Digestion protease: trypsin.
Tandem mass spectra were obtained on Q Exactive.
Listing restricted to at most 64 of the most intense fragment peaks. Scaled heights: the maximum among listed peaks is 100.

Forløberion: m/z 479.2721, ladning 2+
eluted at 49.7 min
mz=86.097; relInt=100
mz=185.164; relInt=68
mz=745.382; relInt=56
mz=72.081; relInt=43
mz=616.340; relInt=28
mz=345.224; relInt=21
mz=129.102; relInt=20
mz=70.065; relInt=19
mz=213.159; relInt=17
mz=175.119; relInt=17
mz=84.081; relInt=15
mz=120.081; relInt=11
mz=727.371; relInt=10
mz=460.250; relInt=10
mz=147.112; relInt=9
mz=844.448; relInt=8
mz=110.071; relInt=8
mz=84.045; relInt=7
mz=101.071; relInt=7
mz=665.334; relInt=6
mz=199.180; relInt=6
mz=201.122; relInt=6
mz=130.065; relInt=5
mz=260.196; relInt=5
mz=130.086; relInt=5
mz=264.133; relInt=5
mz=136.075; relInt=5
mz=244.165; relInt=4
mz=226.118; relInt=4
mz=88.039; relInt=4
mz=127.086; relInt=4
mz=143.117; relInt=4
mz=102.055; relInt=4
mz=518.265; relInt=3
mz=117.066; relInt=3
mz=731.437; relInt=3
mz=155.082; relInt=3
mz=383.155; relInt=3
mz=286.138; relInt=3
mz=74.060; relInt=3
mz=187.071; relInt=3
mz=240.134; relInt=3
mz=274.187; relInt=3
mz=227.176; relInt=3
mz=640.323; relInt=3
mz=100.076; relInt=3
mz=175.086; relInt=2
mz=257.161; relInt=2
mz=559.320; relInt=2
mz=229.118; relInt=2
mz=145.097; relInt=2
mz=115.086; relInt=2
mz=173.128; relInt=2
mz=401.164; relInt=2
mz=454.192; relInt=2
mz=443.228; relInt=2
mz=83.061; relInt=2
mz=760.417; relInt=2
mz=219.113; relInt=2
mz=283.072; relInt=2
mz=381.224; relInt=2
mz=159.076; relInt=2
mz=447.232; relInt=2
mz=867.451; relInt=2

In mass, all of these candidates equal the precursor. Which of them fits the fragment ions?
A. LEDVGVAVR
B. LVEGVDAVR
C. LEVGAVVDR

B, LVEGVDAVR.

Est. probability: 99%
Peak labels: y1 = 175.119, y2 = 274.187, y3 = 345.224, y4 = 460.250, y5 = 559.320, y6 = 616.340, y7 = 745.382, y8 = 844.448, b2 = 213.159, y2-NH3 = 257.161, y4-NH3 = 443.228, y7-H2O = 727.371, a2 = 185.164, internal EG-CO = 159.076, internal EG = 187.071, internal VE-CO = 201.122, internal VE = 229.118, internal VEG = 286.138, internal EGVD = 401.164, immonium V = 72.081, immonium E-H2O = 84.045, immonium L/I = 86.097, immonium D = 88.039, immonium E = 102.055